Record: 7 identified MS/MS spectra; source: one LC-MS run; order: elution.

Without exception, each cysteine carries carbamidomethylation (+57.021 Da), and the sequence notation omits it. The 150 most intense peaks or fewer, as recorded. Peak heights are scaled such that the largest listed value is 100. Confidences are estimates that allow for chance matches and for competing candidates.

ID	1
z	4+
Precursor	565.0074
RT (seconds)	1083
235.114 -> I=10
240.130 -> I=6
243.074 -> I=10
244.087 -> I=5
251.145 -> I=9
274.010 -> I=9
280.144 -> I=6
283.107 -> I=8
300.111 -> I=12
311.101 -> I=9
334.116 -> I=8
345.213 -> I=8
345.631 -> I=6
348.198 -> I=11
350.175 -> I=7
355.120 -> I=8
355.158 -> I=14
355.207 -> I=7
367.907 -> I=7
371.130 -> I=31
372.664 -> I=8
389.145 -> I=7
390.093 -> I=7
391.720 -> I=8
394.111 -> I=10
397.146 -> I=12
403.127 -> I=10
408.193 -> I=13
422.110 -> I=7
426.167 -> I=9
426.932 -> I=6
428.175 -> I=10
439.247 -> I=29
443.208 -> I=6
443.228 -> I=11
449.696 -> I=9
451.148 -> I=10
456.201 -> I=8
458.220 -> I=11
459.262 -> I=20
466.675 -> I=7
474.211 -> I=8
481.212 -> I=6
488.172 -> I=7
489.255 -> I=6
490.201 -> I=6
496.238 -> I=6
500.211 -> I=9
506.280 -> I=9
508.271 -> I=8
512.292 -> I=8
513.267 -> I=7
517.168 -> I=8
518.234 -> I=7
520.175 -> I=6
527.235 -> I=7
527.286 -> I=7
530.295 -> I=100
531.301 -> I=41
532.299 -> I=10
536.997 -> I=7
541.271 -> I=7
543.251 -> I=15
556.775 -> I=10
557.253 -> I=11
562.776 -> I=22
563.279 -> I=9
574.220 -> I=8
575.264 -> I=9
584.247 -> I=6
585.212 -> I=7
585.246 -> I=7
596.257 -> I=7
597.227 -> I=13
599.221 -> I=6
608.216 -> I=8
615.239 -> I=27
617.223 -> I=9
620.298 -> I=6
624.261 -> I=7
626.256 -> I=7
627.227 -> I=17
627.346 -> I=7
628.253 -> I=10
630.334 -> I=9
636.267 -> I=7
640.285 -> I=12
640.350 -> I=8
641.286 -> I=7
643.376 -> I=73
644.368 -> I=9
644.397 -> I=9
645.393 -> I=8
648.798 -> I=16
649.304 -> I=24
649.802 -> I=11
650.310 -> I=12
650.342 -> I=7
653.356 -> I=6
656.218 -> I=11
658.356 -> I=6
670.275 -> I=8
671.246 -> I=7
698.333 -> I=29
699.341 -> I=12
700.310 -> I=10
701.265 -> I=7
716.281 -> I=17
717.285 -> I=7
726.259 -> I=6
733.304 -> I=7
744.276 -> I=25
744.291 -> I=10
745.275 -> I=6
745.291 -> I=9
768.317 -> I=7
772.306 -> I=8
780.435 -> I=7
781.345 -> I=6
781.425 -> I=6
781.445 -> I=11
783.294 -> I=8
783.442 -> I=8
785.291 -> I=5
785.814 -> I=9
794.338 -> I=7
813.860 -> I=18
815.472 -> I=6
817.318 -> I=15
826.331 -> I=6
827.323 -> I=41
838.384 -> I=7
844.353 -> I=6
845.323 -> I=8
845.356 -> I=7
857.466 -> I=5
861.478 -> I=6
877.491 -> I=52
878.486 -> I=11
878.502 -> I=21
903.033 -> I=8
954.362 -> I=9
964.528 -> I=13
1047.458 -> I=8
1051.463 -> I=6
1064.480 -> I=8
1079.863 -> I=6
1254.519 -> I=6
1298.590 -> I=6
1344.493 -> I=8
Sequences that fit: {"QMEKDETVGDCSPHIANIGR": "firm, 99%"}
Modifications: only the fixed ones; Mass error: -11.4 ppm; Matched intensity: 39%
Assignments:
- y5, 530.295
- y6, 643.376
- y8, 877.491
- y5 13C, 531.301
- b3-18, 371.130
- y13^2+, 698.333
- y8^2+, 439.247
- b5-17, 615.239
- y12^2+ 13C, 649.304
- y10^2+, 562.776
- y8 13C, 878.502
- y4, 459.262
- y12^2+, 648.798
- y9, 964.528
- y12-17^2+, 640.285
- y8 13C, 878.486
- internal-PHI, 348.198
- y12^2+ 13C2, 649.802
- b6-17, 744.291
- b2-17, 243.074
- y10^2+ 13C, 563.279
- b6-17 13C, 745.291
- b4-17, 500.211
- internal-KDET, 474.211
- y3, 345.213
- b7-17, 845.323
- y5-17, 513.267
- y7, 780.435
- b3, 389.145
- y11^2+, 620.298
- b8^2+, 481.212
- b7-18, 844.353

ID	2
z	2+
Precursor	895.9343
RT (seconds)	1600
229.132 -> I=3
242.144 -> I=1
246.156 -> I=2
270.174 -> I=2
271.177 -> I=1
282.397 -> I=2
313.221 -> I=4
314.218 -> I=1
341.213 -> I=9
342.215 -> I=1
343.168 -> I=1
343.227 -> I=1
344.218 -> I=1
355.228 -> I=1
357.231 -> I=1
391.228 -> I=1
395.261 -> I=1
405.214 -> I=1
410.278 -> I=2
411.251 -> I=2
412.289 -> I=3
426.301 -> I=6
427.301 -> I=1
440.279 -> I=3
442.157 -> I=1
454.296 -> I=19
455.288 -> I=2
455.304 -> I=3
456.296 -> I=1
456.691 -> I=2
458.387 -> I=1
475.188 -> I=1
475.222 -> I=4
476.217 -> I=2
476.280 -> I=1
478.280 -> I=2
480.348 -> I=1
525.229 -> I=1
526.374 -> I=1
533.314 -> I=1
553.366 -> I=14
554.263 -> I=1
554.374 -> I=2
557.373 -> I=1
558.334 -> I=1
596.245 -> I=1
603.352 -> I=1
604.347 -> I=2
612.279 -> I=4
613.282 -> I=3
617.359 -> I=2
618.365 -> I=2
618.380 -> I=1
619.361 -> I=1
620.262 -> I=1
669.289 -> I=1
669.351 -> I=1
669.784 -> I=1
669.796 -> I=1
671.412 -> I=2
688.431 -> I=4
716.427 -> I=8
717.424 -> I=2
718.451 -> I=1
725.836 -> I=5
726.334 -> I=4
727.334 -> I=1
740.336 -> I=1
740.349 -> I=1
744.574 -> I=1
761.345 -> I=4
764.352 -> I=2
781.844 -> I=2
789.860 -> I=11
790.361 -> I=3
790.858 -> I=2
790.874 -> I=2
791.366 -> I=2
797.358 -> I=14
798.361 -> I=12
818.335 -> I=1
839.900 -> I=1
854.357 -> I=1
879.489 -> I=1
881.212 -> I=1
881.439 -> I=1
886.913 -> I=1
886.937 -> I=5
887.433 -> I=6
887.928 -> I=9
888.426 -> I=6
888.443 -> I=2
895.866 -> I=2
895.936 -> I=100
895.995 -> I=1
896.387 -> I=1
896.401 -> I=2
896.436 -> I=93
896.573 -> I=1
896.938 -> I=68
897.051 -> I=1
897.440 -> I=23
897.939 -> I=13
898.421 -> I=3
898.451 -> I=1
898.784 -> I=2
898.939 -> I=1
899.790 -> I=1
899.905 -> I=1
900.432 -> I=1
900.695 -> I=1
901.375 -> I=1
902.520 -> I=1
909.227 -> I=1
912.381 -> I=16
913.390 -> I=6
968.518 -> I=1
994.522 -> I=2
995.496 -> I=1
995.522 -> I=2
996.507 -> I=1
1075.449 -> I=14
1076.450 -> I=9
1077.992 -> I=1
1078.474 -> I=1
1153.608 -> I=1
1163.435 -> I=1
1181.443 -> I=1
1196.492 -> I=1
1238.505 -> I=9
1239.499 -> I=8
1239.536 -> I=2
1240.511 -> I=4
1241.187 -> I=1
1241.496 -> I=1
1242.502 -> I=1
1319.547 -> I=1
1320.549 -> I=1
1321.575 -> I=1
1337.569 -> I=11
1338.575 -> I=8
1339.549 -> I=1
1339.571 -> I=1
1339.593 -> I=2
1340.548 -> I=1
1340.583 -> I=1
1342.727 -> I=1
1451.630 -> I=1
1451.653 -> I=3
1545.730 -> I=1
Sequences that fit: {"LVGAIVYYDGQHNDAR": "firm, 99%"}
Modifications: none; Mass error: -11.6 ppm; Matched intensity: 54%
Assignments:
- precursor^2+, 895.936
- b5, 454.296
- y8, 912.381
- y7, 797.358
- b6, 553.366
- y9, 1075.449
- y7 13C, 798.361
- y11, 1337.569
- y14^2+, 789.860
- y10, 1238.505
- b4, 341.213
- y9 13C, 1076.450
- precursor-17^2+ 13C, 887.928
- b7, 716.427
- y10 13C, 1239.499
- y11 13C, 1338.575
- precursor-17^2+, 887.433
- a5, 426.301
- y8 13C, 913.390
- precursor-17^2+ 13C2, 888.426
- y12^2+, 725.836
- precursor-18^2+, 886.937
- a7, 688.431
- y5, 612.279
- y12^2+ 13C, 726.334
- y10 13C2, 1240.511
- a4, 313.221
- y13^2+, 761.345
- y4, 475.222
- y14^2+ 13C, 790.361
- y2-17, 229.132
- y5 13C, 613.282
- y2, 246.156
- y8^2+, 456.691
- b7 13C, 717.424
- y14^2+ 13C2, 790.858
- b3, 270.174
- b6 13C, 554.374
- y14^2+ 13C3, 791.366
- b9, 994.522
- b14-18^2+, 764.352
- b9 13C, 995.522
- b4 13C, 342.215
- b8, 879.489
- a5 13C, 427.301
- y11-18, 1319.547
- y6, 740.349
- y11-18 13C, 1320.549
- y3-18, 343.168
- y11^2+ 13C, 669.796
- y11^2+, 669.289
- y11 13C2, 1339.571
- y11 13C3, 1340.583
- internal-YYD, 442.157
- b14, 1545.730
- b3 13C, 271.177

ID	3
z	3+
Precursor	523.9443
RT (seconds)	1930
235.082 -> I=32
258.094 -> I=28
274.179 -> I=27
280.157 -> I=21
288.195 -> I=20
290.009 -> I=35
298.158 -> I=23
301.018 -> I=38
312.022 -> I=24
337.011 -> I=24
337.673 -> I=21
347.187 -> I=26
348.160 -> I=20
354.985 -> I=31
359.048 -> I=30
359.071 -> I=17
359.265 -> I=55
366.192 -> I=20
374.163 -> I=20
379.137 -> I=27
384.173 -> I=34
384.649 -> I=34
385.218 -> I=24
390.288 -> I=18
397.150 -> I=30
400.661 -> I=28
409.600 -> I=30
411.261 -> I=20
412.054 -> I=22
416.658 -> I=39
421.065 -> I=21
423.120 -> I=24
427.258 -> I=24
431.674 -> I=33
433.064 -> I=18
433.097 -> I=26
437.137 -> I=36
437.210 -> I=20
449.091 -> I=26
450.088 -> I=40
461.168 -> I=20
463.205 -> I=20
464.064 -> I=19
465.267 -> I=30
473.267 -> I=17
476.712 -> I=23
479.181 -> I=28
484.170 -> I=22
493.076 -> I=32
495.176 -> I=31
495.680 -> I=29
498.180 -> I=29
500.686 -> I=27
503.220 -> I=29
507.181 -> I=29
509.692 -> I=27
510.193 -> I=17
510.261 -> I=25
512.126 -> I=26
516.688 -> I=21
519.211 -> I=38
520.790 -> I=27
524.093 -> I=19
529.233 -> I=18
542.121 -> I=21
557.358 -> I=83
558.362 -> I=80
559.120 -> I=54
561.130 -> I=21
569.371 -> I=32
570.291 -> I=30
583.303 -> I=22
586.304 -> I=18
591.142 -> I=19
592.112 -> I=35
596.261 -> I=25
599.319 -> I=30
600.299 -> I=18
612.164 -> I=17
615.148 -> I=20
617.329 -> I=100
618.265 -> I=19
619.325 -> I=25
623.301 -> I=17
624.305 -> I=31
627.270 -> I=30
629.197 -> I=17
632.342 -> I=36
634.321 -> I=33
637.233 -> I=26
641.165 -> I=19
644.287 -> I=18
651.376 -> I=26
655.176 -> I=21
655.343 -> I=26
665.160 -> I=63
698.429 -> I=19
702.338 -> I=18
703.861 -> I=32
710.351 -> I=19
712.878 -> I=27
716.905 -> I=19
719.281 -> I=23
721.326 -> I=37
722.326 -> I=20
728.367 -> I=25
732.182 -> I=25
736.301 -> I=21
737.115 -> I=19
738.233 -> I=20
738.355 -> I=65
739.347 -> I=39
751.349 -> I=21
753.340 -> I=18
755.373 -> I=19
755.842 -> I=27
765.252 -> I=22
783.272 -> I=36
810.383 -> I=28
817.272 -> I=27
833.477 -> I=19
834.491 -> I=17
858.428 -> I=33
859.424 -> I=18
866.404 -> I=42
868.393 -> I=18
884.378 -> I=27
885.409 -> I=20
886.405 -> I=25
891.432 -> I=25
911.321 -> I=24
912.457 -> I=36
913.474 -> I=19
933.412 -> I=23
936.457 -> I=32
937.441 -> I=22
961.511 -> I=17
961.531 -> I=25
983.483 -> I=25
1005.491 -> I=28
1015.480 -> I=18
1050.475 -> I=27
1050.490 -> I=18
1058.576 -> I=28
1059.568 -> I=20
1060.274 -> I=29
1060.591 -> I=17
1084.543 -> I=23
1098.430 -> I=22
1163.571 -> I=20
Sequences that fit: {"FINHPEFQPTVIK": "good, 90%"}
Modifications: none; Mass error: -15.3 ppm; Matched intensity: 11%
Assignments:
- y5, 557.358
- b6, 738.355
- y3, 359.265
- b6-17, 721.326
- b12-17^2+, 703.861
- y9, 1058.576
- y9-18^2+, 520.790
- y11^2+, 655.343
- y8, 961.531
- b6-17 13C, 722.326
- b7, 885.409
- b7-17, 868.393

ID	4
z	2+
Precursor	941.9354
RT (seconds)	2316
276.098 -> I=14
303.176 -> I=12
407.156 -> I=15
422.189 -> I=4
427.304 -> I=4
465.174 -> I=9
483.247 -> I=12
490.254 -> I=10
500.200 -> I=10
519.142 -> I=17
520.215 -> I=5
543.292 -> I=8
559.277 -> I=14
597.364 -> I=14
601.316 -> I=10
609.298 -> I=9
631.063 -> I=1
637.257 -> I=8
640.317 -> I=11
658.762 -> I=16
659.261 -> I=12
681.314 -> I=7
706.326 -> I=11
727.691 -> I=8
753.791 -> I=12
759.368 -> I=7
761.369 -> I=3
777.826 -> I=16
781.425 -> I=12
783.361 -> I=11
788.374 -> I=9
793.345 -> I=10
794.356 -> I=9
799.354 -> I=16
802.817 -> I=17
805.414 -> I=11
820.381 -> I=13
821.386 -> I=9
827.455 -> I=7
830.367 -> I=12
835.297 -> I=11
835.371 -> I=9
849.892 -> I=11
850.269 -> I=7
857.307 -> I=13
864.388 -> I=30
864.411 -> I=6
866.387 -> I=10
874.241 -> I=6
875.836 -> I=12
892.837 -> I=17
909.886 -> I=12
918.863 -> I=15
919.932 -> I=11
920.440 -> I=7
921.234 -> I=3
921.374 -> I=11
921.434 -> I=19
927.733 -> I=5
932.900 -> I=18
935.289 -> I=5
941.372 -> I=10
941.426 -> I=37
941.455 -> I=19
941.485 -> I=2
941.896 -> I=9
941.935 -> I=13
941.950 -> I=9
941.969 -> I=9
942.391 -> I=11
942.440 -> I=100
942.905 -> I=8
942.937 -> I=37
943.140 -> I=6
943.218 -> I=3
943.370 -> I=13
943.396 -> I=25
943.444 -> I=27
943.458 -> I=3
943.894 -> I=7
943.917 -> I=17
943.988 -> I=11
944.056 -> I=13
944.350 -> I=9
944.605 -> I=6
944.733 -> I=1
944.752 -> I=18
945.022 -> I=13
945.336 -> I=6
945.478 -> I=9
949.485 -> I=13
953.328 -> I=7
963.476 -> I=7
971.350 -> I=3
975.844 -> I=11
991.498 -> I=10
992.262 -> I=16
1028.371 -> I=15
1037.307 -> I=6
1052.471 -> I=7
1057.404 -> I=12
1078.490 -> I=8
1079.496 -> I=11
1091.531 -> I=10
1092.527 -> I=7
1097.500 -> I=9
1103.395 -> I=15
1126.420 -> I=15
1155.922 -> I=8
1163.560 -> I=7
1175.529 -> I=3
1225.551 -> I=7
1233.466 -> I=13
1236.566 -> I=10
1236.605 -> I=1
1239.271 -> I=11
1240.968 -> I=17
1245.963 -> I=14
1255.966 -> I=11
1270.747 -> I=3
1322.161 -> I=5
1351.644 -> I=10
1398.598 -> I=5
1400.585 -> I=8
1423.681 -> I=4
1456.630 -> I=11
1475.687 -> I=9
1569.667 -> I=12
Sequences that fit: {"IATSLDGFDVASM[Oxidation]QQQR": "good, 90%"}
Modifications: oxidation on M13; Mass error: -17.4 ppm; Matched intensity: 10%
Assignments:
- y7, 864.388
- y14^2+, 799.354
- y2, 303.176
- y15^2+, 849.892
- b8, 805.414
- b7-18, 640.317
- y5, 706.326
- b6, 601.316
- y6, 793.345
- precursor^2+, 941.950
- y9, 1078.490
- y10, 1225.551
- y8, 963.476

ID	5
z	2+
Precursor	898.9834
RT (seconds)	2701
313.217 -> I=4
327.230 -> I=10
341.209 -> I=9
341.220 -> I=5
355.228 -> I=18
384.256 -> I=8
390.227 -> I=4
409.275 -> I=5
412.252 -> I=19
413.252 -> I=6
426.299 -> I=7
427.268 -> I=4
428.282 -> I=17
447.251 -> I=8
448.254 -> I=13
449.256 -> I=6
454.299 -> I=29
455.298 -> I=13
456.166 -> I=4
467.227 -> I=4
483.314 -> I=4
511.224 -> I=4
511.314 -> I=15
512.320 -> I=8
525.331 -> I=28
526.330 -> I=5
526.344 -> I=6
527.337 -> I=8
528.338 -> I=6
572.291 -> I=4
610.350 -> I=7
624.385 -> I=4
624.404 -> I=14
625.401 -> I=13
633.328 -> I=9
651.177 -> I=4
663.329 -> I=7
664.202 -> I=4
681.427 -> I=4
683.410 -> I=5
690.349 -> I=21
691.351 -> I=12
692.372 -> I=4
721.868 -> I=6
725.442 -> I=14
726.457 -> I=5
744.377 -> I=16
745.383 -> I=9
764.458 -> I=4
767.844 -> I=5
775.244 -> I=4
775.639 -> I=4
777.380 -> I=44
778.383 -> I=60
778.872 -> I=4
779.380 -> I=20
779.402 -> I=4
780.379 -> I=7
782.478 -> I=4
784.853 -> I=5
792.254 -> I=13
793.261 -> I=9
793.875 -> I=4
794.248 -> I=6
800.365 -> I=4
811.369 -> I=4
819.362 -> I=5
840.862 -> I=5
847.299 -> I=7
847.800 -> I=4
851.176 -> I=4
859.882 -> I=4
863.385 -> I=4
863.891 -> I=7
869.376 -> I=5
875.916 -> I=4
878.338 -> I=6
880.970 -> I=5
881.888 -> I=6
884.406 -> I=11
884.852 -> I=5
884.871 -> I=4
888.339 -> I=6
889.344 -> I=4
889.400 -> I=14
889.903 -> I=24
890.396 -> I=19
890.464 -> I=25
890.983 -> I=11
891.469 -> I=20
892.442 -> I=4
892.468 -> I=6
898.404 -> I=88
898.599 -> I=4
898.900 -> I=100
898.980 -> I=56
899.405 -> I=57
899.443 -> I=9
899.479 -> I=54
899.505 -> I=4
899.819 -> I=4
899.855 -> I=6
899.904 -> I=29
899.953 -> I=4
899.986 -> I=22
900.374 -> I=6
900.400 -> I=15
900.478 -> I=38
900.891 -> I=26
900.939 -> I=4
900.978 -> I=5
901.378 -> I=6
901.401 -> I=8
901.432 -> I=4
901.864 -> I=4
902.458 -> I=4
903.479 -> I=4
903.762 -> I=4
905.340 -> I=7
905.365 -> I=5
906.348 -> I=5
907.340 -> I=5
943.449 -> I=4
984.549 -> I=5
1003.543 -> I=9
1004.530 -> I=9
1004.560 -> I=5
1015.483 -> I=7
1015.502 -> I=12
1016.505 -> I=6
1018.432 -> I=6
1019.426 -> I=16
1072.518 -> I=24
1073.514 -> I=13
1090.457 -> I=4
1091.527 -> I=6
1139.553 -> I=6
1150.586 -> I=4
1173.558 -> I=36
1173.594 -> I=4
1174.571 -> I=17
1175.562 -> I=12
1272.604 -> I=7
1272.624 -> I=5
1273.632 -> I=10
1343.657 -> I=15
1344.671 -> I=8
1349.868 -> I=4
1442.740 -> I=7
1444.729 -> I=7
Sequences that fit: {"LGAIVAVTGDGVNDSPALK": "good, 90%"}
Modifications: none; Mass error: -8.7 ppm; Matched intensity: 27%
Assignments:
- precursor^2+, 898.980
- precursor^2+ 13C, 899.479
- y12, 1173.558
- b5, 454.299
- b6, 525.331
- precursor-17^2+, 890.464
- y11, 1072.518
- b4, 355.228
- y4, 428.282
- y12 13C, 1174.571
- y7, 744.377
- y14, 1343.657
- b8, 725.442
- b7, 624.404
- y11 13C, 1073.514
- y10, 1015.502
- y7 13C, 745.383
- y14 13C, 1344.671
- a5, 426.299
- y15, 1442.740
- y14-18^2+, 663.329
- y15^2+, 721.868
- y10 13C, 1016.505
- y13, 1272.624
- b6 13C, 526.330
- y3-18, 313.217
- b9, 782.478
- b9-18, 764.458
- b13-17, 1150.586

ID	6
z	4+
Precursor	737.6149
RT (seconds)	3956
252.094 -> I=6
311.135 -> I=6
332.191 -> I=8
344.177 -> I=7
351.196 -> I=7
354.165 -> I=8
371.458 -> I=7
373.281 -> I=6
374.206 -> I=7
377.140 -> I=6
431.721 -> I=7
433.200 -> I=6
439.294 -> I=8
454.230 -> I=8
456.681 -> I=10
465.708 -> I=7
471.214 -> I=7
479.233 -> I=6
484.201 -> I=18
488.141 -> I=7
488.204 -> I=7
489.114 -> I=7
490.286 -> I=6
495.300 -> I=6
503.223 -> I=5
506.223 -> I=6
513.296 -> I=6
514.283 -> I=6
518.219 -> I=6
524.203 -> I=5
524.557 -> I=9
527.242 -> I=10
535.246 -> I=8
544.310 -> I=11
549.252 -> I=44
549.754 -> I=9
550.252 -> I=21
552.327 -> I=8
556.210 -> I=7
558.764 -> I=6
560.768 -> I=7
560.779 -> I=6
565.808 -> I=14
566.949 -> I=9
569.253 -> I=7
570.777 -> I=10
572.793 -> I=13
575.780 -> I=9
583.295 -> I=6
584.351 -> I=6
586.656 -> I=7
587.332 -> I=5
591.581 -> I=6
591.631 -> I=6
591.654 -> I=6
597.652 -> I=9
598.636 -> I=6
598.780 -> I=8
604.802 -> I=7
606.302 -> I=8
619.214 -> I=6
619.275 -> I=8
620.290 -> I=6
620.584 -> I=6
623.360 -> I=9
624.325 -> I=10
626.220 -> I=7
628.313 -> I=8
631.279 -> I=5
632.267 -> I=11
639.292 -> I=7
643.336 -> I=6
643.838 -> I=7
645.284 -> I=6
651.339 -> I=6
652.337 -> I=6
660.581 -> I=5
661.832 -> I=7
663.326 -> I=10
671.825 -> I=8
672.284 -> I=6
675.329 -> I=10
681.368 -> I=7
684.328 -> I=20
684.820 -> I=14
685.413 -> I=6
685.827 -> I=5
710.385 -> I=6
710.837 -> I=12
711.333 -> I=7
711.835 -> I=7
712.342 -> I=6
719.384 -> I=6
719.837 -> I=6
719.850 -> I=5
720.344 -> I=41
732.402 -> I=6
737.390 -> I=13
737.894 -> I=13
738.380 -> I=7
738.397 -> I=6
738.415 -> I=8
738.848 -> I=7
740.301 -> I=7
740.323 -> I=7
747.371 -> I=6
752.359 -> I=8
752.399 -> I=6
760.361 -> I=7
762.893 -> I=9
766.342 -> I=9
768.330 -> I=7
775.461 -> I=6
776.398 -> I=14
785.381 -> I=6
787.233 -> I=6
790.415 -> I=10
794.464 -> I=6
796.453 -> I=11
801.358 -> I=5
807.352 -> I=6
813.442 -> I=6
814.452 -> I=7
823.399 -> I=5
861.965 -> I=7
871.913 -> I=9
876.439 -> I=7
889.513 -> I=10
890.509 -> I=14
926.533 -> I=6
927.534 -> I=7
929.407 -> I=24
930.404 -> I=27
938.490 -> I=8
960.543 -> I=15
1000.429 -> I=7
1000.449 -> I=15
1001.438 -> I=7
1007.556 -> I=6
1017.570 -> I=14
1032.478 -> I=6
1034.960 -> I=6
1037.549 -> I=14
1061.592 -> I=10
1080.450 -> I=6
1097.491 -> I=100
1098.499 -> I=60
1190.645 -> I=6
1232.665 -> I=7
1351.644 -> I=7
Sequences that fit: {"ETAEAFLGHPVTNAVITVPAYFNDSQR": "good, 90%"}
Modifications: none; Mass error: -7.0 ppm; Matched intensity: 30%
Assignments:
- y9, 1097.491
- y9 13C, 1098.499
- y9^2+, 549.252
- y7 13C, 930.404
- y7, 929.407
- b13^2+, 684.328
- b5-18, 484.201
- y8, 1000.449
- b14-18^2+, 710.837
- b13-18^2+, 675.329
- b10^2+, 527.242
- y9^2+ 13C, 549.754
- y6, 766.342
- y10^2+, 598.780
- y5, 619.275
- b14-18^2+ 13C, 711.333
- b14-18^2+ 13C2, 711.835
- b17^2+, 876.439
- y4-17, 488.204
- b14-18^2+ 13C3, 712.342
- y9-17, 1080.450
- internal-FND, 377.140
- b14^2+, 719.850
- b8-18, 801.358

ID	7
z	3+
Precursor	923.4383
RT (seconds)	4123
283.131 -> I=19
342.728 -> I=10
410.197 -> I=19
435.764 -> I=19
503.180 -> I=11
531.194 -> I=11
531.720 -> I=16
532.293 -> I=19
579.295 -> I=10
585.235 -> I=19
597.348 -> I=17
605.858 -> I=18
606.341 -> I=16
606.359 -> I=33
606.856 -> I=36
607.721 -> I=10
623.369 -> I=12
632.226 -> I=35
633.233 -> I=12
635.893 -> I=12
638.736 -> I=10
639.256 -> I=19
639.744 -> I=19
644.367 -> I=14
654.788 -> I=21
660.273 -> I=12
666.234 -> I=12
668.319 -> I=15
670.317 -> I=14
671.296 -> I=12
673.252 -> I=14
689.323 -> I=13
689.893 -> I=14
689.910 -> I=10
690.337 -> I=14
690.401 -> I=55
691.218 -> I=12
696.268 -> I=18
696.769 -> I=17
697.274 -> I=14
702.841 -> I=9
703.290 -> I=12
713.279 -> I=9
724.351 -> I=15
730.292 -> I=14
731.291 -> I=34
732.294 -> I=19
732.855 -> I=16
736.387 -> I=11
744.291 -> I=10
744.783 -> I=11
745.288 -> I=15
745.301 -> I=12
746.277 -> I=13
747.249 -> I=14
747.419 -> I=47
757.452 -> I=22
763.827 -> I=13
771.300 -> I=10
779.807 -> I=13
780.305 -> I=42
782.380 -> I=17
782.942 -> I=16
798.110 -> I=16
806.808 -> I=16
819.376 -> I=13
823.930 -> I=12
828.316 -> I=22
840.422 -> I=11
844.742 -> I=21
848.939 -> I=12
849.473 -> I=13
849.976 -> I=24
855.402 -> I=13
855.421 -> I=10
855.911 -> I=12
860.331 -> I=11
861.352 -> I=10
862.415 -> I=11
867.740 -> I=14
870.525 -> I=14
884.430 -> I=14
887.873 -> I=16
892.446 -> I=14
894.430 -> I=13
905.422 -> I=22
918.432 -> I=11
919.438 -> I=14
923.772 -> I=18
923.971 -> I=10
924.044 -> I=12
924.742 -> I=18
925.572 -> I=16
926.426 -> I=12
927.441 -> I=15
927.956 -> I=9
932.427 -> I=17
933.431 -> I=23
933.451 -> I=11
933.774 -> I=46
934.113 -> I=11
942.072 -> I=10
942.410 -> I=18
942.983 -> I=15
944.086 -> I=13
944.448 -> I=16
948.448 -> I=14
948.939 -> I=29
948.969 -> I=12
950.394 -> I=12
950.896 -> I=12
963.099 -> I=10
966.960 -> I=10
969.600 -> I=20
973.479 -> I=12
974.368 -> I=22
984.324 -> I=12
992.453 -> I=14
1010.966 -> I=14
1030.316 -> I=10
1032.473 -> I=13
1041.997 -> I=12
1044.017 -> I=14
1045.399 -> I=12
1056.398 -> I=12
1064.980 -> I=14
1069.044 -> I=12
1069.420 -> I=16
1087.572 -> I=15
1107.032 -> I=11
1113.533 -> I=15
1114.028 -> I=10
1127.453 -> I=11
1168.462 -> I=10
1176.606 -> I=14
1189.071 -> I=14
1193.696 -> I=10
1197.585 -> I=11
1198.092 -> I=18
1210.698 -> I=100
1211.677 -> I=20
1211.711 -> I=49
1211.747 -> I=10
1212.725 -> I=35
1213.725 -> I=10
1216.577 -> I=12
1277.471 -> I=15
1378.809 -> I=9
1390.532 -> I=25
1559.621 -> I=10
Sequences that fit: {"DCVGAEVENACANPAPGSVILLENLR": "good, 90%"}
Modifications: only the fixed ones; Mass error: -12.2 ppm; Matched intensity: 24%
Assignments:
- y11, 1210.698
- y11 13C, 1211.711
- y11 13C2, 1212.725
- b6, 632.226
- b7, 731.291
- b13, 1390.532
- y6, 757.452
- b9, 974.368
- y8, 969.600
- y7^2+, 435.764
- b7 13C, 732.294
- y11^2+, 605.858
- y23^2+ 13C, 1198.092
- y11-17^2+, 597.348
- y13^2+, 689.893
- y23-17^2+, 1189.071
- y7, 870.525
- y5, 644.367
- y20^2+, 1069.044
- b6 13C, 633.233
- b10, 1045.399
- y23^2+, 1197.585
- b5, 503.180
- b8, 860.331
- y11 13C3, 1213.725
- y11-17, 1193.696
- b7-18, 713.279
- y13, 1378.809

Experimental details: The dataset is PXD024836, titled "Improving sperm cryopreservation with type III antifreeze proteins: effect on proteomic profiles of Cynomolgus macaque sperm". The sample: organism: Macaca fascicularis; material: sperm. The proteins had been digested by trypsin. Run on timsTOF Pro.